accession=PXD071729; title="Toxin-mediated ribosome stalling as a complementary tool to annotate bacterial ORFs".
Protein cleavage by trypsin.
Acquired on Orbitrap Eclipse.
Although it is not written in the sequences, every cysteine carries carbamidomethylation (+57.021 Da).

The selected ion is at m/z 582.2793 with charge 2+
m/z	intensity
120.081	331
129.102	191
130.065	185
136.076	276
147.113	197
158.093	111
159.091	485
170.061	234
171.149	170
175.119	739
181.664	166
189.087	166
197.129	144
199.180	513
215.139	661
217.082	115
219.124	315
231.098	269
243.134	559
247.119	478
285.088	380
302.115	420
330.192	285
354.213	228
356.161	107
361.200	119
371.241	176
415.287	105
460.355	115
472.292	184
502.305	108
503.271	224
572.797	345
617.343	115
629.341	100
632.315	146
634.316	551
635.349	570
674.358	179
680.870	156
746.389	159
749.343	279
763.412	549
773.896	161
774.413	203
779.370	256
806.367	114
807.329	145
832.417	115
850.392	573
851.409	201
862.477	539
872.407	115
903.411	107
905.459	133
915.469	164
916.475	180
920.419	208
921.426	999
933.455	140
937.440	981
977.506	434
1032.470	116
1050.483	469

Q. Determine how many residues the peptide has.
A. Number of residues: 10.

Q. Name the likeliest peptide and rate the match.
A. IEATDMAAWR
Conf.: 99%

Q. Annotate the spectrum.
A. 921.426 is y8; 175.119 is y1; 215.139 is a2; 850.392 is y7; 243.134 is b2; 634.316 is y5; 159.091 is immonium W; 1050.483 is y9; 749.343 is y6; 503.271 is y4; 361.200 is y2; 1032.470 is y9-18; 158.093 is y1-17; 903.411 is y8-18
Likely co-fragmented peptide: WDVQYTPVR, charge 2, m/z 582.30; its peaks: 302.115 is b2; 371.241 is y3; 472.292 is y4; 635.349 is y5; 763.412 is y6; 862.477 is y7; 977.506 is y8